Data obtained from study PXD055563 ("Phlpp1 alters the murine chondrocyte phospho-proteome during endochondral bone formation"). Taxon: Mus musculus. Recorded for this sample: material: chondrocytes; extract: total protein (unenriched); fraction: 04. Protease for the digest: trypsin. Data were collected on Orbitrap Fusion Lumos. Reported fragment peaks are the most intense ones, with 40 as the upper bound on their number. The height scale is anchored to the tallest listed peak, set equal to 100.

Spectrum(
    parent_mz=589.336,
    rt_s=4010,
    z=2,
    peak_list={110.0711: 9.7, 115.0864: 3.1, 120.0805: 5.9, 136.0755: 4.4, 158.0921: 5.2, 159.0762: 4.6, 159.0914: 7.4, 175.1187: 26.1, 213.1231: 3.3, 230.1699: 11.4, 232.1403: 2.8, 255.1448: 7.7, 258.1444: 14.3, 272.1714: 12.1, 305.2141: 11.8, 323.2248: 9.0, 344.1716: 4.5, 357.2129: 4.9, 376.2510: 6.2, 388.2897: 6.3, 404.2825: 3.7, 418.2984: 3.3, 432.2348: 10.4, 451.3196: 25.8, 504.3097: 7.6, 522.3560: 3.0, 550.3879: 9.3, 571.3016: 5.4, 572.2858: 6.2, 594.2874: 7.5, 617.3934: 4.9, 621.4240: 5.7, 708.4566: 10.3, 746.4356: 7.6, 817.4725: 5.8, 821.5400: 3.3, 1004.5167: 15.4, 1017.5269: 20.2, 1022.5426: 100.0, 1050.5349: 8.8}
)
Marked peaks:
y(1) +R 175.12
y(3) +AW 432.23
b(1) +[TMTpro]-A 376.25
b(2) +Q 504.31
b(3) +L 617.39
b(4) +E 746.44
b(5) +A 817.47
y(1)-NH3 158.09
y(2)-NH3 344.17
imm. W 159.09
whole tag 305.21
Proposed peptide: [TMTpro]-AQLEAWR
Confidence in the match: confident
Also possible: none
Molecular formula: C47[13C]7H85N13[15N]2O14; Cleavages seen: 6 of 6; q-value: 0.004; Protein: TRIO and F-actin-binding protein (Triobp, Q99KW3); Measured neutral mass: 1176.657 Da; Order not shown by the fragments: none